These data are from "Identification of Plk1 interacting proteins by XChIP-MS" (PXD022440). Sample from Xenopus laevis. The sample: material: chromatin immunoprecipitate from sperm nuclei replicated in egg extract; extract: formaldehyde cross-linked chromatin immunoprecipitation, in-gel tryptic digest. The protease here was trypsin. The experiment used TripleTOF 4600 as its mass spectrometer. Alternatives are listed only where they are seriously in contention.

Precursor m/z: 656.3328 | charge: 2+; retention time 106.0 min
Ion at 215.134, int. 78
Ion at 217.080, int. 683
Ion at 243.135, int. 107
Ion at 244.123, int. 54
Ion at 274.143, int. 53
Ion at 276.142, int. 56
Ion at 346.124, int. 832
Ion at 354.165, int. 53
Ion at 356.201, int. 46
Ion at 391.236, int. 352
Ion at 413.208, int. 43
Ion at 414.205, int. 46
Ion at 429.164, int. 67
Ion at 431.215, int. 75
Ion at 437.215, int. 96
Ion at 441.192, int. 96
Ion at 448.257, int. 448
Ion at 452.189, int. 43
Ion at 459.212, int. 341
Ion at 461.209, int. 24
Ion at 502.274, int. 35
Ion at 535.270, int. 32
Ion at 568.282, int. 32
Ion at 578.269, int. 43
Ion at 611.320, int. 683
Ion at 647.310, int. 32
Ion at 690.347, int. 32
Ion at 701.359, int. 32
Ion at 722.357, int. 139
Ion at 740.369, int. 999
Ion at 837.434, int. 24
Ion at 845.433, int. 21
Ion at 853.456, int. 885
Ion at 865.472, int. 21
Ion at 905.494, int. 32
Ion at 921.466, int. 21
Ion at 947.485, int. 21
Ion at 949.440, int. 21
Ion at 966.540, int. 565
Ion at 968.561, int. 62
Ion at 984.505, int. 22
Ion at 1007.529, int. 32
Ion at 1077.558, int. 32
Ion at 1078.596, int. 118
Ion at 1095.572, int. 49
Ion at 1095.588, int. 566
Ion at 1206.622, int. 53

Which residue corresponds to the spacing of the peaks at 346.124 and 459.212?
Measured gap 113.088 versus residue mass 113.084: a match to leucine or isoleucine (L/I).

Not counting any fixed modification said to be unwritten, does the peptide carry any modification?
No modification to report.

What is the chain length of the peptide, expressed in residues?
Residues: 11.

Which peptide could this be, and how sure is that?
SEELIEYGPFK (0.99)

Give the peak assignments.
y3 = 391.236 | y4 = 448.257 | y5 = 611.320 | y6 = 740.369 | y7 = 853.456 | y8 = 966.540 | y9 = 1095.572 | b2 = 217.080 | b3 = 346.124 | b4 = 459.212 | y6-H2O = 722.357 | y9-H2O = 1077.558 | y10-H2O = 1206.622 | b4-H2O = 441.192 | a4 = 431.215 | parent-H2O(2+) = 647.310 | internal EL = 243.135

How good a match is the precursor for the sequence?
m/z calculated: 656.3270. Resulting error: +8.8 ppm.